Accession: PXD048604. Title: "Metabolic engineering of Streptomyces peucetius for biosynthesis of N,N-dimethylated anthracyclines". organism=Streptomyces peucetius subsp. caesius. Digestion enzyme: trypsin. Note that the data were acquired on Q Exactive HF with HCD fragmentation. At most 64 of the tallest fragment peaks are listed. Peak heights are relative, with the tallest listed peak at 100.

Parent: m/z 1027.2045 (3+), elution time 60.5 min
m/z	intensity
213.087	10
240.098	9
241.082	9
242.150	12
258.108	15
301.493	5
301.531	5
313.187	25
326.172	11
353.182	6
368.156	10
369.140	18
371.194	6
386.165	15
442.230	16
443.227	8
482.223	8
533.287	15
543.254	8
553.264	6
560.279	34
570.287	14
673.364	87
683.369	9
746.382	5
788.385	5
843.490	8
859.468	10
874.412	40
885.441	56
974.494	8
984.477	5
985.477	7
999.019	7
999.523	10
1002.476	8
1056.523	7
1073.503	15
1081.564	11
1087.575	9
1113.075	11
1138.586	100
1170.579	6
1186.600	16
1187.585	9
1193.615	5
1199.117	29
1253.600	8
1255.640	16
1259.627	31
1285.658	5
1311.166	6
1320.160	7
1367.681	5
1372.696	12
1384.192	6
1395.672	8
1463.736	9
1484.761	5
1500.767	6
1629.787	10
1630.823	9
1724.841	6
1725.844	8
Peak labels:
y(11): 1138.586
y(6): 673.364
y(8): 885.441
y(5): 560.279
y(22)++: 1199.117
b(3): 313.187
b(4): 442.230
y(23)++: 1255.640
int QE: 258.108
int QEQ: 386.165
b(5): 570.287
int LQ: 242.150
int PLD: 326.172
y(10): 1081.564
y(20)++: 1113.075
int PD: 213.087
int QEQ-H2O: 368.156
y(18)++ isotope: 999.523
int QE-H2O: 240.098
y(14): 1463.736
b(6): 683.369
y(12): 1253.600
y(5)-NH3: 543.254
y(8)++: 443.227
y(19)++: 1056.523
y(18)++: 999.019
y(21)++: 1170.579
b(5)-NH3: 553.264
int LQE: 371.194
y(25)++: 1384.192
y(24)-NH3++: 1311.166
int LQE-H2O: 353.182
y(7): 788.385
Sequence: ALQEQLGDLDLTRYPLDGPVPDIPSSNR
Estimated confidence: fairly confident
PTMs: none
Theoretical neutral mass: 3078.5622 Da
Precursor error: +9.6 ppm
Explained intensity: 65%
Backbone bonds with an ion: 16 of 27
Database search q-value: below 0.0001
Order not shown by the fragments: A1-Q3, L11-Y14, P15-L16, P19-V20, P24-R28